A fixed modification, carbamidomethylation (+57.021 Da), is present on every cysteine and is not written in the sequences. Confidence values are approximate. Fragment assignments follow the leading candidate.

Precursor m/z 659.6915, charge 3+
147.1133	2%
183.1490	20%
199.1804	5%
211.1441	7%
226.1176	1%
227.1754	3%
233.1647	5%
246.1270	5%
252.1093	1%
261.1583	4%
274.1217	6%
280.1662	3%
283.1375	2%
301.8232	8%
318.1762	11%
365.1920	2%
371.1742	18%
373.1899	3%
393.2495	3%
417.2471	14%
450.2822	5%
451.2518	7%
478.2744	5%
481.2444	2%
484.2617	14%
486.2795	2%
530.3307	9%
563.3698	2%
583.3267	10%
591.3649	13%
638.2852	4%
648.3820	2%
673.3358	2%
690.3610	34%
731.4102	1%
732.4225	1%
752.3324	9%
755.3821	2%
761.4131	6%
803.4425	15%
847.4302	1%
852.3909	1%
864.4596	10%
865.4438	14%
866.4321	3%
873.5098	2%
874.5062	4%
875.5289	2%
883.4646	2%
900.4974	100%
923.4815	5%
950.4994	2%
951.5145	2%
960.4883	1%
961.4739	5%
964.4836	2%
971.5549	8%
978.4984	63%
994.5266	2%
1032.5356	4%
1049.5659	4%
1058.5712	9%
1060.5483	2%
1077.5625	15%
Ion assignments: 147.1133: y1, 261.1583: y2, 318.1762: y3, 417.2471: y4, 530.3307: y5, 690.3610: y6, 803.4425: y7, 900.4974: y8, 227.1754: b2, 478.2744: b4, 591.3649: b5, 648.3820: b6, 864.4596: b8, 978.4984: b9, 1077.5625: b10, 673.3358: y6-NH3, 883.4646: y8-NH3, 923.4815: y17-H2O^2, 731.4102: b7-H2O, 847.4302: b8-NH3, 960.4883: b9-H2O, 961.4739: b9-NH3, 481.2444: b9-NH3^2, 1060.5483: b10-NH3, 199.1804: a2, 450.2822: a4, 563.3698: a5, 950.4994: a9, 183.1490: internal PI-CO, 211.1441: internal PI, 246.1270: internal IC-CO, 252.1093: internal NH, 274.1217: internal IC, 365.1920: internal LNH, 371.1742: internal PIC, 373.1899: internal CIV, 484.2617: internal PICI, 583.3267: internal PICIV
Assignment: ILNHLGTDNVPICIVGNK (confidence 99%)
Elemental formula: C86H145N25O26S
Monoisotopic mass: 1976.0513 Da
Error: +0.7 ppm
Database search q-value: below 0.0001
From protein: GTP-binding protein rhb1 (SMACR_07014, A0A8S8ZBU8)
Location: 105-122
Measured neutral mass: 1976.053 Da

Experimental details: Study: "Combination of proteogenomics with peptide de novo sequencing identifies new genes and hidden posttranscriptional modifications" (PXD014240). Derived from Sordaria macrospora. Sample details: strain: R19027 (wild type); genotype: wild type; genome: PRJNA391581; material: mycelium; time: 7 days; medium: BMM liquid medium; method: trypsin digestion, pH 8. The sample was digested using trypsin.